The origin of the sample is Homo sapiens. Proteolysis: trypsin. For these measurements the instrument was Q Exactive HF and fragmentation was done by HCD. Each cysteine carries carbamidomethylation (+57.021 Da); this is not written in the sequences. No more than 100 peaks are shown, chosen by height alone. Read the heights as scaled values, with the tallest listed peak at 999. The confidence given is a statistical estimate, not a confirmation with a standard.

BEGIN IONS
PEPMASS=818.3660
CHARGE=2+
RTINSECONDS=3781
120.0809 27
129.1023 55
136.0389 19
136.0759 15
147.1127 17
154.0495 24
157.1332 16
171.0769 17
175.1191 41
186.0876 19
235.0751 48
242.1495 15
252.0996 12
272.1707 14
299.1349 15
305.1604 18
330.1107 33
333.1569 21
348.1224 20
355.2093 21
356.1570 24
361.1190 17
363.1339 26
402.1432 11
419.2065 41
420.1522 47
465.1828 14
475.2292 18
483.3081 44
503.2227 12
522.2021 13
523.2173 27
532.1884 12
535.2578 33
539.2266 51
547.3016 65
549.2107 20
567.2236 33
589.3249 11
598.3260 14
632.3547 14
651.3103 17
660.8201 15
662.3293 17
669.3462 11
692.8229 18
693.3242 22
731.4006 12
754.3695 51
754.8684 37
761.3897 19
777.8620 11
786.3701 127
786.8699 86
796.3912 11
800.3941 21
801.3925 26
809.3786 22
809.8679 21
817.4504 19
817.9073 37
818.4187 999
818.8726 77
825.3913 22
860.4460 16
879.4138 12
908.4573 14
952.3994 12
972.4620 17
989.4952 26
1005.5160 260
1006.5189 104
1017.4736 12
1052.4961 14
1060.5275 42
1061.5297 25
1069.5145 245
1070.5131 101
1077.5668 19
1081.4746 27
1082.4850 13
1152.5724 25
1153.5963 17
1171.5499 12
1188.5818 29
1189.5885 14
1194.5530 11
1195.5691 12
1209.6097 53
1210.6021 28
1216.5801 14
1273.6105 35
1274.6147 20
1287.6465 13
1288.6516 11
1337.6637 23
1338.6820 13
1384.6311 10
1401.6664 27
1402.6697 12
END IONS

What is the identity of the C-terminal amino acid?
It is arginine (R).

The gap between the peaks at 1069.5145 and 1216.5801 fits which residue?
The gap amounts to 147.0656; the matching residue is phenylalanine (F) at residue mass 147.0684.

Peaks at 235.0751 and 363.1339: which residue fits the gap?
A difference of 128.0588 is observed; it matches glutamine (Q), residue mass 128.0586.

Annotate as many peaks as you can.
120.08 is imm. F, 136.08 is imm. Y, 171.08 is b2-CH4SO, 175.12 is y1, 235.08 is b2, 299.13 is b3-CH4SO, 333.16 is int(QGF), 355.21 is y3-CH4SO, 356.16 is b4-CH4SO, 363.13 is b3, 402.14 is b4-H2O, 419.21 is y3, 420.15 is b4, 483.31 is y4-CH4SO, 503.22 is b5-CH4SO, 523.22 is int(PFYD), 535.26 is y8++, 539.23 is a5, 547.30 is y4, 549.21 is b5-H2O, 567.22 is b5, 651.31 is int(PFYDK), 662.33 is y5, 692.82 is y11-NH3++, 693.32 is y11-NH3++ 13C, 761.39 is y6-CH4SO, 786.37 is precursor-CH4SO++, 786.87 is precursor-CH4SO++ 13C, 825.39 is y6, 908.46 is y7-CH4SO, 972.46 is y7, 1005.52 is y8-CH4SO, 1006.52 is y8-CH4SO 13C, 1052.50 is y8-NH3, 1069.51 is y8, 1070.51 is y8 13C, 1209.61 is y10-CH4SO, 1216.58 is y9, 1273.61 is y10, 1274.61 is y10 13C, 1337.66 is y11-CH4SO, 1384.63 is y11-NH3, 1401.67 is y11, 1402.67 is y11 13C

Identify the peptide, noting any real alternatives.
SM[+15.9949]QGFPFYDKPM[+15.9949]R
Est. probability: 99%

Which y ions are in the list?
y1, y3, y4, y5, y6, y7, y8, y9, y10 and y11.

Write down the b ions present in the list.
b2, b3, b4 and b5.

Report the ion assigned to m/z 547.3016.
It is y4 at m/z 547.3016: the last 4 residues (KPMR), charge 1+.

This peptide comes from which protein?
U1 small nuclear ribonucleoprotein A (SNRPA, P09012), residues 71 to 83.